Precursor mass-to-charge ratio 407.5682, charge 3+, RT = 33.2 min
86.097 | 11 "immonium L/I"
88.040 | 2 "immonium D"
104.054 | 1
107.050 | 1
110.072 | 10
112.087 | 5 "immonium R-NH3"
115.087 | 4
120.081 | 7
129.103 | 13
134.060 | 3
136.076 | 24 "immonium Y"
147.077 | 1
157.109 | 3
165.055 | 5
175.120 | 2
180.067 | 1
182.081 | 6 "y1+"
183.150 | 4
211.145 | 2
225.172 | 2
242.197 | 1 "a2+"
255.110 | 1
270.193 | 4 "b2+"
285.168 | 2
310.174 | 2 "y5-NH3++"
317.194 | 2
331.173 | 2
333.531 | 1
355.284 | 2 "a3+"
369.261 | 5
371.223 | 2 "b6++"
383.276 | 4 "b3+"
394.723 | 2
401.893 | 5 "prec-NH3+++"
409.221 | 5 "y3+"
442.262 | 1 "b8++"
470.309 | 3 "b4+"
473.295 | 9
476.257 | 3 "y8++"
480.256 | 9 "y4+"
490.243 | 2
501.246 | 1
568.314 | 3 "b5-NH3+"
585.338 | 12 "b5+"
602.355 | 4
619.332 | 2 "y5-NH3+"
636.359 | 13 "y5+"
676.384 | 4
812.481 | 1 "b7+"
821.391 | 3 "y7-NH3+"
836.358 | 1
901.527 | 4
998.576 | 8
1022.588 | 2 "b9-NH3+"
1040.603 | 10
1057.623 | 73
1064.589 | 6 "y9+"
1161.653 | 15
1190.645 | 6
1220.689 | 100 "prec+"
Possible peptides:
- RLISDRAARY	99%
Modifications: none; Molecular formula: C52H89N19O15; Bond coverage: 9 of 9; Protein: FERM domain-containing protein 6 (FRMD6, Q96NE9); Observed mass: 1219.683 Da; Residues the ladder does not order: none

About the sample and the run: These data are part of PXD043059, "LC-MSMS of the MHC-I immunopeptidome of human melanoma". The specimen is from Homo sapiens. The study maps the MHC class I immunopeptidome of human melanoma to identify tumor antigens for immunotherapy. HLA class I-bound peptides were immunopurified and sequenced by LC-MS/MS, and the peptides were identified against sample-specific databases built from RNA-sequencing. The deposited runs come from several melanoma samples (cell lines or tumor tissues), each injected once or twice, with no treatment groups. Experimental condition: extract: MHC class I immunoprecipitated peptides. No protease was added before measurement. Instrument = orbitrap.